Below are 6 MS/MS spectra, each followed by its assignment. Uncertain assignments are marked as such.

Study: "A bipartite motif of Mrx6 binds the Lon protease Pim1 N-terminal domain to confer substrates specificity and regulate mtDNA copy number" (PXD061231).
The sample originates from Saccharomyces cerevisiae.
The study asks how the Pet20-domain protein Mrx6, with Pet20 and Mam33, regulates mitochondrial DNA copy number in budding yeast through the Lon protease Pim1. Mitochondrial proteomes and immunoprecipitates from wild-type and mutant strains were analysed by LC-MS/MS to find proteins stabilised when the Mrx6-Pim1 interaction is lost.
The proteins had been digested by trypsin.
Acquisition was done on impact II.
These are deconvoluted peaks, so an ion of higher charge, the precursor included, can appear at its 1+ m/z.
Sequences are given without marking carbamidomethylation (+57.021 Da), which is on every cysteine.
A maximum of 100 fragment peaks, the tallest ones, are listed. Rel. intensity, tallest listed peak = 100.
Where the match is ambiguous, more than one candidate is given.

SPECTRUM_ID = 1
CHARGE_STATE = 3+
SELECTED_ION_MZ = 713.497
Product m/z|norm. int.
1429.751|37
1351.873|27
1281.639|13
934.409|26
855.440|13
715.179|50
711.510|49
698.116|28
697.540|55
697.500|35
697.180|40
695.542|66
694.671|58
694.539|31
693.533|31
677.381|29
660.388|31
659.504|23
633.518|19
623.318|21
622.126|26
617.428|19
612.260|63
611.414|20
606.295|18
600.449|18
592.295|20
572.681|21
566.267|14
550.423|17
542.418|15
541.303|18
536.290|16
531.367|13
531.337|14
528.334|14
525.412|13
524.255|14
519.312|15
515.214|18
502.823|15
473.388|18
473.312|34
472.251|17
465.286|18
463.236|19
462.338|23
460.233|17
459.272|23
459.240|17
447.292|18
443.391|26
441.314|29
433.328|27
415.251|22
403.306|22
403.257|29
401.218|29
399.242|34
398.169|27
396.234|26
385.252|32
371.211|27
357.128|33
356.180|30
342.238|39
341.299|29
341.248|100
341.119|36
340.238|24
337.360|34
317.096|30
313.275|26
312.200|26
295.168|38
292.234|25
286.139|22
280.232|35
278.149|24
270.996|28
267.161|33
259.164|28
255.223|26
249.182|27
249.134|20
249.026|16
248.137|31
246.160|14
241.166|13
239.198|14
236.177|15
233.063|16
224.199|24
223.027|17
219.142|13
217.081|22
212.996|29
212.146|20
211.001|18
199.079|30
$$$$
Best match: no confident match
Precursor neutral mass: 2137.469 Da

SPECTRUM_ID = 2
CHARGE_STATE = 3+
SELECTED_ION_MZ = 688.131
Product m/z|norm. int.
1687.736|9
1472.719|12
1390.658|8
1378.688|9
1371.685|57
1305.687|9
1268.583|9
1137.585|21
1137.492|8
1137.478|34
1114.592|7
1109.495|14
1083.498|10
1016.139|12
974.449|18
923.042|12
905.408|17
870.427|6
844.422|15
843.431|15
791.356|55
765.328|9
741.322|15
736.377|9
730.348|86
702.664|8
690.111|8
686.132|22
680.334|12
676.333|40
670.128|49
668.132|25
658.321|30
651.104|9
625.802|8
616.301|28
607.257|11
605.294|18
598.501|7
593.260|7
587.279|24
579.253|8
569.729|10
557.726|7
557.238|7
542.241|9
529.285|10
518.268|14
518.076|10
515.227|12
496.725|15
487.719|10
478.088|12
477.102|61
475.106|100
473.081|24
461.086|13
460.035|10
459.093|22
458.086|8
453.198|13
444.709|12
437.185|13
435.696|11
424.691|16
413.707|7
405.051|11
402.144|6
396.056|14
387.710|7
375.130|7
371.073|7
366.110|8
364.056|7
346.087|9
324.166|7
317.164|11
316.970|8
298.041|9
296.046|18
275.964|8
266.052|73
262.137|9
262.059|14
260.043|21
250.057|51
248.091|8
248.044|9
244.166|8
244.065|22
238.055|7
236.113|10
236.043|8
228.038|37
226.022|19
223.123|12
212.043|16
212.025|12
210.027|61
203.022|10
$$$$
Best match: none found
Precursor neutral mass: 2061.371 Da

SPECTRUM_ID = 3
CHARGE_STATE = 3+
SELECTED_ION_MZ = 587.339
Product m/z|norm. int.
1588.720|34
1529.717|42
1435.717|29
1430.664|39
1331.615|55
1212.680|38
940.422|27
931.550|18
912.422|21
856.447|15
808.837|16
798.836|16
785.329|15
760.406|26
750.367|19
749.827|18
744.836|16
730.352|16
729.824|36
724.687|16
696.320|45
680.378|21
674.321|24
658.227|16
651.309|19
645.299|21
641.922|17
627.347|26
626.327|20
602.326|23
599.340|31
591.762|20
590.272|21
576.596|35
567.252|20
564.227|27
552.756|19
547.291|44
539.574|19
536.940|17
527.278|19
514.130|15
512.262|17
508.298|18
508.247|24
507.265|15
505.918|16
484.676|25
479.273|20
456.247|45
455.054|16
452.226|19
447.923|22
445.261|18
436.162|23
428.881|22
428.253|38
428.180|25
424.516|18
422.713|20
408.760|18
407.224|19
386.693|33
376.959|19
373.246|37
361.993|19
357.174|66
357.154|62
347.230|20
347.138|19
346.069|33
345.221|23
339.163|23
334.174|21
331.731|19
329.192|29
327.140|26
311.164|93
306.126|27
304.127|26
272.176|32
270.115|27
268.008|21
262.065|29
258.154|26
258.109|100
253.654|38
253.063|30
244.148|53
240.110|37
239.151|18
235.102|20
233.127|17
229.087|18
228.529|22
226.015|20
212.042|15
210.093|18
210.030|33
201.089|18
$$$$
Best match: unidentified
Precursor neutral mass: 1758.995 Da

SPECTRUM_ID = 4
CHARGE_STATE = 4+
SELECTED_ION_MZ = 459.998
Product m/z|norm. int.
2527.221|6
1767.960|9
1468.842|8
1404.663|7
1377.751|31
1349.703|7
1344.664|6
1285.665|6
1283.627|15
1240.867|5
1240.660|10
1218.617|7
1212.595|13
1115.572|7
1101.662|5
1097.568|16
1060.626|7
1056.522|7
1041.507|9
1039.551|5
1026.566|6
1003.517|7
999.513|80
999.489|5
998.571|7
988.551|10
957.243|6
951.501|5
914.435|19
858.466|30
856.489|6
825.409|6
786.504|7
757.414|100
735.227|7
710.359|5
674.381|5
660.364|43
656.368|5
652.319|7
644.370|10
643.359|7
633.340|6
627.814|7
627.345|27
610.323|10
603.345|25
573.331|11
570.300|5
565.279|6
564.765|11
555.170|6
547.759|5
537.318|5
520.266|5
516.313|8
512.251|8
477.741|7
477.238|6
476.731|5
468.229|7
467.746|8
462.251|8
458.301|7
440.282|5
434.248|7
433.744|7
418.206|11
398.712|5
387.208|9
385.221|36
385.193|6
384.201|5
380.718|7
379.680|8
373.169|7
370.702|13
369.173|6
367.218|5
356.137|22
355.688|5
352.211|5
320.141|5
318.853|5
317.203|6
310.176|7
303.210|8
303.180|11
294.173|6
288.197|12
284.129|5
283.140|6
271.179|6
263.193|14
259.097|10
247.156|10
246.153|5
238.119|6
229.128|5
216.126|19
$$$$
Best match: AKPLSQDPGSKRYAYR
Probability correct: 0.40
Other candidates: nothing close
Precursor neutral mass: 1835.963 Da
Marked peaks: b7^2 at 370.702; b12^2 at 633.340; y6 at 856.489; y9 at 1097.568; y10 at 1212.595

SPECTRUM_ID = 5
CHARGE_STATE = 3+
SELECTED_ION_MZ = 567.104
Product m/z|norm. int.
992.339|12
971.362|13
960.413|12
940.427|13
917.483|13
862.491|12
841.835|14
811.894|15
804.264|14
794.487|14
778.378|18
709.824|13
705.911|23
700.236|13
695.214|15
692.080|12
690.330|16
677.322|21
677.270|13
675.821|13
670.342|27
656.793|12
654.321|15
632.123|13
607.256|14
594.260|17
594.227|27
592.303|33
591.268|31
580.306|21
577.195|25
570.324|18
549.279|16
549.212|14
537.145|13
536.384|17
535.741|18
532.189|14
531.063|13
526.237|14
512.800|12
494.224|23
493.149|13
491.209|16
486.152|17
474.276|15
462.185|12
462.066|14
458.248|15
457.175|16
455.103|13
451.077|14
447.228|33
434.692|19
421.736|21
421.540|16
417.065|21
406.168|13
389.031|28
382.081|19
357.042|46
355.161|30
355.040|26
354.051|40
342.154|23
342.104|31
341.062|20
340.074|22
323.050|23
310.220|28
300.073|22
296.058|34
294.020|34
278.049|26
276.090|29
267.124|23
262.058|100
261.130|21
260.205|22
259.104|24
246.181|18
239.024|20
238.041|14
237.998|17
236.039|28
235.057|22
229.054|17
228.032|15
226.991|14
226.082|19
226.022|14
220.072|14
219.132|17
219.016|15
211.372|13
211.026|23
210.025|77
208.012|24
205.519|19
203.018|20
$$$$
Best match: no peptide assigned
Precursor neutral mass: 1698.290 Da

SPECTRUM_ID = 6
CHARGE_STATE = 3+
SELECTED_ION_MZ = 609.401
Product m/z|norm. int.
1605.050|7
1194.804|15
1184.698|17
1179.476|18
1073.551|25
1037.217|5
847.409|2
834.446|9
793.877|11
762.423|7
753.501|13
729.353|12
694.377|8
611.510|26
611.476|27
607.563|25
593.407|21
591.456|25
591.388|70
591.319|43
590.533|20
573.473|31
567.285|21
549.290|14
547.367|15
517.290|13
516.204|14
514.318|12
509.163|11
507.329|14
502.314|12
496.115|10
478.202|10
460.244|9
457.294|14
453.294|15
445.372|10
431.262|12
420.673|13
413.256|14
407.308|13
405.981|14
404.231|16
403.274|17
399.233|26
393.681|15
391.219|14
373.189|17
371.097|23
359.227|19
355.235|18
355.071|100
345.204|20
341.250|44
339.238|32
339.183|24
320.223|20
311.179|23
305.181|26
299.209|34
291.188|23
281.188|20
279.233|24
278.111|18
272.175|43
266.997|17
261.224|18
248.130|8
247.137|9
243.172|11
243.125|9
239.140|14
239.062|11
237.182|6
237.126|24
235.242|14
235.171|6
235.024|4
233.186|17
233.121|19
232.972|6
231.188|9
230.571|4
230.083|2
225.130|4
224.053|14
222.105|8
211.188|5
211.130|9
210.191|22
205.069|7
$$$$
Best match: no peptide assigned
Precursor neutral mass: 1825.181 Da